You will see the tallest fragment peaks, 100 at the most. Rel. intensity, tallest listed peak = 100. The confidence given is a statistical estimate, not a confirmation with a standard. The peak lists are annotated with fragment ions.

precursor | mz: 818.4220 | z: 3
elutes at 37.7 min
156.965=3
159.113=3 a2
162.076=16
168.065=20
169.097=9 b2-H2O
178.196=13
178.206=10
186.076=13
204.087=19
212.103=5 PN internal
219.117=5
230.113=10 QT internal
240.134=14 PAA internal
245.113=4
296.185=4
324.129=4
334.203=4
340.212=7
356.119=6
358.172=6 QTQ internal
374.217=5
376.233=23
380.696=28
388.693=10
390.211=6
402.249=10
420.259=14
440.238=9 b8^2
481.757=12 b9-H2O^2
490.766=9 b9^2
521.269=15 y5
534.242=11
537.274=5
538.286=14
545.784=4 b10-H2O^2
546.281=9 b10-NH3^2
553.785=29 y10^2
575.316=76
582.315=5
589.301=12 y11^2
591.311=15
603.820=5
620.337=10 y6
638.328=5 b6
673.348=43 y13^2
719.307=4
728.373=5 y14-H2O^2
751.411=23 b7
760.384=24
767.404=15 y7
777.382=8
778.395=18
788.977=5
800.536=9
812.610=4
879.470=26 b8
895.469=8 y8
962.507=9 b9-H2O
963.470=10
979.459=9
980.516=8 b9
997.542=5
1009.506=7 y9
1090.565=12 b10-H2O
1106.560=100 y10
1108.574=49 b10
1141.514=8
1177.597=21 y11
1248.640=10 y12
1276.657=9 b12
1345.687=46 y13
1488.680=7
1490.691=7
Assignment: SVLHSNIQTQPAAPNQFVGTTSR
Estimated confidence: 99%
Also possible: none in contention
Molecular formula: C105H169N33O35 | Monoisotopic mass: 2452.2459 Da | Precursor error: -0.7 ppm | Share of listed intensity explained: 54% | Cleavages seen: 13 of 22 | Protein match: Uncharacterized protein (LOC112283469, A9TPT4) | Residues: 1390-1412 | Order not shown by the fragments: S1-N6, G19-R23

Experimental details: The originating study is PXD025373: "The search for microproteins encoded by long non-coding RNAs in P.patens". Material from Physcomitrium patens was analysed. Conditions of this sample: material: gametophore; extract: endogenous peptides. No enzymatic digestion preceded the measurement of these peptides. Precursors were fragmented using HCD; instrument: Q Exactive HF.